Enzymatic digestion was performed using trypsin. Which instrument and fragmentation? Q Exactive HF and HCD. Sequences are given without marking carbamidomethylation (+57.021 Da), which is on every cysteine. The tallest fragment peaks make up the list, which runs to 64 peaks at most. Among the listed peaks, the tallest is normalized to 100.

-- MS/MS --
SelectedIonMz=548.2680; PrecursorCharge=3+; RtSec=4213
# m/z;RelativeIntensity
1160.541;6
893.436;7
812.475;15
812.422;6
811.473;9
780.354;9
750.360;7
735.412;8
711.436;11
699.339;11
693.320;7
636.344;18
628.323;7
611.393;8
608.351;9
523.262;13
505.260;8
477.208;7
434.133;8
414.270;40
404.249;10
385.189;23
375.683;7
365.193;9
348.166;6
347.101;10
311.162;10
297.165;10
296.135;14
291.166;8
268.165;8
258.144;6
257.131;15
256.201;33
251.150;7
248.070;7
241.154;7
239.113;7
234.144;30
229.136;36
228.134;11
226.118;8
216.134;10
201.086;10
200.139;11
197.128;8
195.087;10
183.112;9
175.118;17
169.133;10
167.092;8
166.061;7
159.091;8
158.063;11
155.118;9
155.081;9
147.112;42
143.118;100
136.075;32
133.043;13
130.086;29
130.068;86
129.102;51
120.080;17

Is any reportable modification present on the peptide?
Yes, report an acetaldehyde adduct on the N-terminus.

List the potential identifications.
1. (+26.02)-MVQVHELSCEGISK 90%

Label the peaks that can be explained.
147.11: y(1), 234.14: y(2), 404.25: y(4), 693.32: y(6), 780.35: y(7), 893.44: y(8), 158.06: b(1), 257.13: b(2), 385.19: b(3), 311.16: b(5) 2+, 750.36: b(6), 375.68: b(6) 2+, 129.10: y(1)-H2O, 130.09: y(1)-NH3, 216.13: y(2)-H2O, 258.14: y(5)-H2O 2+, 130.07: a(1), 229.14: a(2), 347.10: int. CEG, 365.19: int. QVH, 434.13: int. SCEG, 133.04: C(cam) immonium

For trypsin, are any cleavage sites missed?
Missed sites: 0.

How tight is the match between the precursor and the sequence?
The calculated m/z comes out at 548.2691, for an error of -2.0 ppm.

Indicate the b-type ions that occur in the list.
b1, b2, b3, b5 and b6.

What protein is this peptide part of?
Protein transport protein Sec23B (SEC23B, Q15437), residues 172 to 185.